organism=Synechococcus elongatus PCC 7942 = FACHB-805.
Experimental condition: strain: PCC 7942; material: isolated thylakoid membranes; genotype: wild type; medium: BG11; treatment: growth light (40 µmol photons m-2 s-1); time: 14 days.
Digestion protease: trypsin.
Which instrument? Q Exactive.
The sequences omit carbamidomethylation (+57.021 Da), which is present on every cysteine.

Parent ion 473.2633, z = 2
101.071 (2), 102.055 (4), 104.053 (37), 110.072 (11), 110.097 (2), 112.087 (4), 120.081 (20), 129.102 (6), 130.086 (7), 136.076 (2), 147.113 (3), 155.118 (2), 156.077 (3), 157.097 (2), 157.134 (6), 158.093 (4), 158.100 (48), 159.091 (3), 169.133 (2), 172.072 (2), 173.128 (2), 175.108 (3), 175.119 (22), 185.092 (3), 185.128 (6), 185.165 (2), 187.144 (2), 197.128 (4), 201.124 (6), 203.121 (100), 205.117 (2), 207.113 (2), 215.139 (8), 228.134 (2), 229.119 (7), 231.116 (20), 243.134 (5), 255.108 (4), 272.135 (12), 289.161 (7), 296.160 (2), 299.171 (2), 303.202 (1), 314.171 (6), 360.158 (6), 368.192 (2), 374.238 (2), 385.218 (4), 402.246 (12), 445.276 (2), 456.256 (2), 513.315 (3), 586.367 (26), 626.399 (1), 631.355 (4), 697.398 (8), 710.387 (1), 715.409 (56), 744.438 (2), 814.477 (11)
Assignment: MVELALNR
Confidence: high, 99%
Close rivals: none found
PTMs: none | Elemental formula: C40H72N12O12S | Monoisotopic mass: 944.5113 Da | Precursor mass error: +0.8 ppm | Intensity explained: 71% | Bond coverage: 6 of 7 | Residues the ladder does not order: L4-A5
Peak annotations: Imm-E 102.055; Imm-M 104.053; Imm-R-NH3 112.087; internal LA-CO 157.134; y1-NH3 158.093; y1 175.119; internal LA 185.128; internal VE-CO 201.124; a2 203.121; internal EL-CO 215.139; internal LN 228.134; internal VE 229.119; b2 231.116; internal EL 243.134; y2-NH3 272.135; y2 289.161; internal ELA-H2O 296.160; internal ALN 299.171; internal ELA 314.171; b3 360.158; y3-NH3 385.218; y3 402.246; y4-NH3 456.256; y5 586.367; y6-H2O 697.398; y6 715.409; y7 814.477